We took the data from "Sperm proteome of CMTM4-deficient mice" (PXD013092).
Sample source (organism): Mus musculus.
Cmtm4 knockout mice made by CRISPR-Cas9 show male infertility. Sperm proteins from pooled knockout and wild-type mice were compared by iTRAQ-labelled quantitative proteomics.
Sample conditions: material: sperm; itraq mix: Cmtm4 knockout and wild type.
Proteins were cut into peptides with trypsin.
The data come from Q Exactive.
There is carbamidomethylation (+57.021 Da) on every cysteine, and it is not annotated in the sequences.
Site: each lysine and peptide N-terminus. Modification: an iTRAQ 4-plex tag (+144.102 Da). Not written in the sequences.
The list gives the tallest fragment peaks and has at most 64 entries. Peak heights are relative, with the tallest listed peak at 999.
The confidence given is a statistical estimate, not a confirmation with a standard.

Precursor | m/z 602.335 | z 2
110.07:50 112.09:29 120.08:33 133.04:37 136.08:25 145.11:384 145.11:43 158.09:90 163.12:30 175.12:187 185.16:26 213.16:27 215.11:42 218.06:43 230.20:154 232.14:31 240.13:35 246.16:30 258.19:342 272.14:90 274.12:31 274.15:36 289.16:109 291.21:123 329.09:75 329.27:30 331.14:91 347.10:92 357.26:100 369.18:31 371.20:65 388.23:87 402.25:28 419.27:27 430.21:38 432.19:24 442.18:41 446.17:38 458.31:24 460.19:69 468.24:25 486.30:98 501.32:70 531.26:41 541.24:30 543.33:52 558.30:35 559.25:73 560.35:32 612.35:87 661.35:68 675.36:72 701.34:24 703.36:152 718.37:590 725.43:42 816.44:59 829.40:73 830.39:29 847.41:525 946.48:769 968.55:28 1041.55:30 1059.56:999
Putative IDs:
1. LVEGCLVGGR - 0.99
Modified residues: only the fixed ones
Calculated mass: 1202.6563 Da
Bonds covered: 9 of 9
From protein: NADH dehydrogenase [ubiquinone] flavoprotein 1, mitochondrial (Ndufv1, Q91YT0)
Position in protein: 138-147
Protein's organism: Mus musculus
What each peak is: 112.09 [imm(R-NH3)] | 133.04 [imm(C(cam))] | 145.11 [cleaved tag] | 158.09 [y(1)-NH3] | 175.12 [y(1)] | 185.16 [internal LV-CO] | 213.16 [internal LV] | 215.11 [y(2)-NH3] | 218.06 [internal GC] | 230.20 [a(1)] | 232.14 [y(2)] | 258.19 [b(1)] | 272.14 [y(3)-NH3] | 274.12 [internal CL] | 289.16 [y(3)] | 329.09 [internal EGC-H2O] | 329.27 [a(2)] | 331.14 [internal GCL] | 347.10 [internal EGC] | 357.26 [b(2)] | 371.20 [y(4)-NH3] | 388.23 [y(4)] | 430.21 [internal GCLV] | 446.17 [internal VEGC] | 458.31 [a(3)] | 460.19 [internal EGCL] | 486.30 [b(3)] | 501.32 [y(5)] | 543.33 [b(4)] | 661.35 [y(6)] | 675.36 [a(5)] | 701.34 [y(7)-NH3] | 703.36 [b(5)] | 718.37 [y(7)] | 816.44 [b(6)] | 829.40 [y(8)-H2O] | 830.39 [y(8)-NH3] | 847.41 [y(8)] | 946.48 [y(9)]